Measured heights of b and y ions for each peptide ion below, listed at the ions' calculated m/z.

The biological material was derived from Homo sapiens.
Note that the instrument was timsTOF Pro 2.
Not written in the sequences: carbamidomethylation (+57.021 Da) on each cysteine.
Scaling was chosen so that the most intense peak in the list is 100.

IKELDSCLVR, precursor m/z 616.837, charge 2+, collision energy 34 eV
371.2289 91 b3
484.3130 95 b4
547.3021 88 y4
599.3399 72 b5
634.3341 53 y5
749.3610 67 y6
862.4451 93 y7
991.4877 100 y8
1119.5826 95 y9

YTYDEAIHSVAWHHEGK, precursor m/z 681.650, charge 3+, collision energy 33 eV
265.1183 64 b2
333.1768 100 y3
470.2358 18 y4
482.2434 74 y8++
590.2695 53 b10++
594.2889 81 y10++
607.2947 100 y5
672.2512 67 b5
750.8707 67 y13++
793.3740 97 y6
808.3842 62 y14++
864.4111 14 y7
889.9159 15 y15++
940.4398 85 y16++
1050.5116 39 y9
1187.5704 14 y10
1300.6545 67 y11

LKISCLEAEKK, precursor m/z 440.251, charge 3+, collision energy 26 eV
275.2078 30 y2
355.2704 80 b3
475.2875 100 y4
482.7420 37 y8++
539.2841 24 y9++
602.3331 39 b5
603.3315 17 y10++
604.3301 20 y5
717.4141 33 y6
844.4597 50 b7
877.4448 8 y7
915.4968 20 b8
964.4768 43 y8
1077.5609 10 y9

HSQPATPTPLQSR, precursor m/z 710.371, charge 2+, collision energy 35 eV
225.0982 89 b2
353.1568 70 b3
390.2096 26 y3
521.2466 30 b5
600.3464 57 y5
622.2944 10 b6
701.3940 32 y6
798.4468 54 y7
820.3948 25 b8
899.4945 11 y8
970.5316 12 y9
1067.5844 100 y10
1195.6429 43 y11
1282.6750 43 y12

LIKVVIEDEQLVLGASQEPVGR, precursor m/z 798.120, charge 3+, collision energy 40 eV
232.1404 29 y2
331.2088 14 y3
355.2704 47 b3
428.2616 63 y4
454.3388 37 b4
455.7840 80 b8++
507.2724 14 y10++
520.3054 77 b9++
553.4072 62 b5
557.3042 38 y5
584.3346 57 b10++
640.8766 25 b11++
666.4913 56 b6
685.3628 57 y6
690.4109 71 b12++
772.3948 58 y7
795.5339 15 b7
799.4127 58 y15++
843.4319 62 y8
863.9340 33 y16++
900.4534 100 y9
910.5608 14 b8
1013.5374 70 y10
1112.6058 32 y11
1167.6620 33 b10
1225.6899 15 y12
1280.7460 32 b11
1379.8145 14 b12

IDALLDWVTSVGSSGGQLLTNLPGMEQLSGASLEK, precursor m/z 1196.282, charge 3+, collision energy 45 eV
389.2395 100 y3
413.2395 33 b4
476.2715 76 y4
526.3235 15 b5
604.3301 33 y6
641.3505 15 b6
673.8347 16 y13++
787.3981 15 y15++
932.5048 79 y9
1192.5878 67 y11
1213.6464 16 b11
1270.6677 46 b12
1280.6498 81 y26++
1346.6620 37 y13
1473.7474 75 y29++

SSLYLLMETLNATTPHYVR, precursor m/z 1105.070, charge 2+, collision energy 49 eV
274.1874 13 y2
288.1554 82 b3
437.2507 100 y3
451.2187 100 b4
564.3028 33 b5
671.3624 26 y5
677.3868 26 b6
772.4100 31 y6
808.4274 11 b7
937.4699 37 b8
944.4949 47 y8
1038.5176 16 b9
1058.5377 61 y9
1171.6218 11 y10
1265.6447 33 b11
1272.6696 11 y11
1336.6818 55 b12
1401.7122 48 y12
1532.7526 52 y13
1645.8367 11 y14

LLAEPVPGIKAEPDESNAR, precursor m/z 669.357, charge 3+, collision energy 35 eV
227.1754 22 b2
298.2125 26 b3
360.1990 5 y3
427.2551 4 b4
447.2310 12 y4
524.3079 2 b5
558.7676 12 y10++
576.2736 23 y5
615.3097 6 y11++
623.3763 10 b6
643.8204 14 y12++
691.3005 2 y6
692.3468 100 y13++
741.8810 10 y14++
777.4505 2 b8
788.3533 26 y7
790.4073 25 y15++
854.9286 7 y16++
890.4472 14 y17++
890.5346 3 b9
917.3959 8 y8
946.9893 6 y18++
988.4330 19 y9
1116.5280 6 y10
1229.6121 14 y11
1286.6335 4 y12
1383.6863 15 y13

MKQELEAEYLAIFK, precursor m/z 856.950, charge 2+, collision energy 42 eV
260.1427 21 b2
294.1812 100 y2
388.2013 74 b3
407.2653 58 y3
478.3024 10 y4
517.2439 42 b4
591.3865 77 y5
630.3279 53 b5
754.4498 26 y6
759.3705 10 b6
830.4077 38 b7
883.4924 82 y7
954.5295 53 y8
1083.5721 45 y9
1122.5135 10 b9
1196.6561 10 y10
1235.5977 24 b10
1306.6348 47 b11
1325.6987 11 y11
1419.7189 13 b12
1453.7573 41 y12